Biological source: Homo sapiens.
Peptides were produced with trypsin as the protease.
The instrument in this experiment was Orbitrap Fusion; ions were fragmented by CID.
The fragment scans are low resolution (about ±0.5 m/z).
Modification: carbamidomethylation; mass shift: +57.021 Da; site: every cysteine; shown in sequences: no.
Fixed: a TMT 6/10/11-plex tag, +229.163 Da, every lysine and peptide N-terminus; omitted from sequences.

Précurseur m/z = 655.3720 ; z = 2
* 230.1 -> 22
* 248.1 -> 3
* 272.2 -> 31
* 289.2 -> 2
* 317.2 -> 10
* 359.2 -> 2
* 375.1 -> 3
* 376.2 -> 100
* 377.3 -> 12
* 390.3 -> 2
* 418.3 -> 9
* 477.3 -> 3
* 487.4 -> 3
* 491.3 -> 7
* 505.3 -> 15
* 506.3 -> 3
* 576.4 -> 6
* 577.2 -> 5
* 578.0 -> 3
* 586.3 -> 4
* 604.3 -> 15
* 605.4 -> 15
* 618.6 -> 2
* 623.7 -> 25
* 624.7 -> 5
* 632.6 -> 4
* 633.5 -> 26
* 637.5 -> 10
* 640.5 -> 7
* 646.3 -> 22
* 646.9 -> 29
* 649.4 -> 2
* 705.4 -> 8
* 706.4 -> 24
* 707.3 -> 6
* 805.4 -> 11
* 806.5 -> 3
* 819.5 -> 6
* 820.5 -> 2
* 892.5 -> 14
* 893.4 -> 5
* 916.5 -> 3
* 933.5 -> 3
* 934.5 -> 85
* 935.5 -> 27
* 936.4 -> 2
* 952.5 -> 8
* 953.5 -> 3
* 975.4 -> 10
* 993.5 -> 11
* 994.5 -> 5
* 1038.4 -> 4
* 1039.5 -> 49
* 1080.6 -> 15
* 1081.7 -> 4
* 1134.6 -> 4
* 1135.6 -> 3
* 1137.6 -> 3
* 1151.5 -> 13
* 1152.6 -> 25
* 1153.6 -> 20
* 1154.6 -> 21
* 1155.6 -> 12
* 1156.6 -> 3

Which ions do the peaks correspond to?
| m/z | ion |
|---|---|
| 376.2 | y1 +K |
| 491.3 | y2 +D |
| 706.4 | y4 +TN |
| 805.4 | y5 +V |
| 892.5 | y6 +S |
| 993.5 | y7 +T |
| 317.2 | b1 +S |
| 418.3 | b2 +T |
| 505.3 | b3 +S |
| 604.3 | b4 +V |
| 705.4 | b5 +T |
| 819.5 | b6 +N |
| 934.5 | b7 +D |
| 359.2 | y1-17 |
| 975.4 | y7-18 |
| 487.4 | b3-18 |
| 586.3 | b4-18 |
| 916.5 | b7-18 |
| 289.2 | a1 |
| 390.3 | a2 |
| 477.3 | a3 |
| 576.4 | a4 |
| 646.3 | parent-18(2+) |
| 377.3 | y1 M+1 |
| 506.3 | b3 M+1 |
| 707.3 | y4 M+1 |
| 806.5 | y5 M+1 |
| 820.5 | b6 M+1 |
| 893.4 | y6 M+1 |
| 935.5 | b7 M+1 |
| 994.5 | y7 M+1 |

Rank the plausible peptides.
1. STSVTNDK [0.99]